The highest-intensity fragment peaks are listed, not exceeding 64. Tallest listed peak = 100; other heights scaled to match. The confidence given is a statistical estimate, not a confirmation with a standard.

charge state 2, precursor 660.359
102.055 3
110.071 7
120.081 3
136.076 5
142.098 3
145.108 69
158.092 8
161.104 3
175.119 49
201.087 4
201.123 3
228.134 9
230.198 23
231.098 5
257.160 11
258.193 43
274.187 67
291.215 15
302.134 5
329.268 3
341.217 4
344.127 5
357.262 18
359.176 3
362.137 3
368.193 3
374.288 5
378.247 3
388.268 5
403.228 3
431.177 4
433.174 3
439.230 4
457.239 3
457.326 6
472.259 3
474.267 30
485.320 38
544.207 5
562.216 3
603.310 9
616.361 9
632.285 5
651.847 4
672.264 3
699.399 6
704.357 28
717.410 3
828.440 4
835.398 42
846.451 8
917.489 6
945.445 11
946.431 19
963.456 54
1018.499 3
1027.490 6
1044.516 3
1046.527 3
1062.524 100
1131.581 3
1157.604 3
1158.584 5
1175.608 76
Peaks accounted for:
- y1 +R, 175.119
- y2 +V, 274.187
- y3 +E, 403.228
- y4 +A, 474.267
- y5 +E, 603.310
- y6 +T, 704.357
- y7 +M, 835.398
- y8 +Q, 963.456
- y9 +V, 1062.524
- b1 +(+144.10)-I, 258.193
- b2 +V, 357.262
- b3 +Q, 485.320
- b4 +M, 616.361
- b5 +T, 717.410
- b6 +E, 846.451
- b7 +A, 917.489
- b8 +E, 1046.527
- y1-NH3, 158.092
- y2-NH3, 257.160
- y4-NH3, 457.239
- y8-H2O, 945.445
- y8-NH3, 946.431
- y9-H2O, 1044.516
- b5-H2O, 699.399
- b6-H2O, 828.440
- a1, 230.198
- a2, 329.268
- a3, 457.326
- precursor-NH3²⁺, 651.847
- EA internal, 201.087
- VQ internal, 228.134
- TE internal, 231.098
- TEA internal, 302.134
- MTE-H2O internal, 344.127
- VQM internal, 359.176
- MTE internal, 362.137
- TEAE internal, 431.177
- MTEA internal, 433.174
- immonium E, 102.055
- whole tag, 145.108
Candidate sequences: {"(+144.10)-IVQMTEAEVR": "99%"}
Chemical formula: C53[13C]3H98N15[15N]O18S
Calculated mass: 1318.7037 Da
Explained intensity: 80%
Cleavages seen: 9 of 9
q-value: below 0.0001
Protein: Serine/threonine-protein phosphatase PP1-beta catalytic subunit (Ppp1cb, P62141)
Position in protein: 26-35
Observed mass: 1318.703 Da
Residues whose order the peaks leave open: none

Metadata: The specimen is from Mus musculus. Sample details: material: sperm; itraq mix: Cmtm4 knockout and wild type. The digestion used trypsin. Data were collected on Q Exactive.